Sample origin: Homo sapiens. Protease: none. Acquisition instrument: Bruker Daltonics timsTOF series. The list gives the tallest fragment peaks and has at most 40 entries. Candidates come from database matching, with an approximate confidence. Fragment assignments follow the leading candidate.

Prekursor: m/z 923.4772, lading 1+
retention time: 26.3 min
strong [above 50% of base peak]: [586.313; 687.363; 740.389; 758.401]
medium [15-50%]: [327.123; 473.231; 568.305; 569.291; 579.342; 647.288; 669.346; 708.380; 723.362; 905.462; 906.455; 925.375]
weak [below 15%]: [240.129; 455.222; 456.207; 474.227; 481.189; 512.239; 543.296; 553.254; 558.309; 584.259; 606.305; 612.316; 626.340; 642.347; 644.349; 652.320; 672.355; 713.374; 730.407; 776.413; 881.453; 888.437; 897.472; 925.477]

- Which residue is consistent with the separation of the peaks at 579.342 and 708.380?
  The spacing of 129.038 matches glutamate (E), whose residue mass is 129.043.

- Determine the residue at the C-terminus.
  It is phenylalanine (F).

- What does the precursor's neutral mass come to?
  It is 922.470 Da, since (m/z − 1.00728) × 1 gives that value.

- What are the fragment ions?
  {"579.342": "y5", "708.380": "y6", "473.231": "b4", "586.313": "b5", "687.363": "b6", "758.401": "b7", "455.222": "b4-H2O", "456.207": "b4-NH3", "568.305": "b5-H2O", "569.291": "b5-NH3", "669.346": "b6-H2O", "740.389": "b7-H2O", "730.407": "a7", "905.462": "prec-H2O", "906.455": "prec-NH3", "474.227": "b4 13C"}

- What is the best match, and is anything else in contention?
  NTEKLTAF
Est. probability: 0.99

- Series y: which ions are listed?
  y5 and y6.

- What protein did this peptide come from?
  Putative PIP5K1A and PSMD4-like protein (PIPSL, A2A3N6), residues 634 to 641; number of other genes with the same peptide: 1.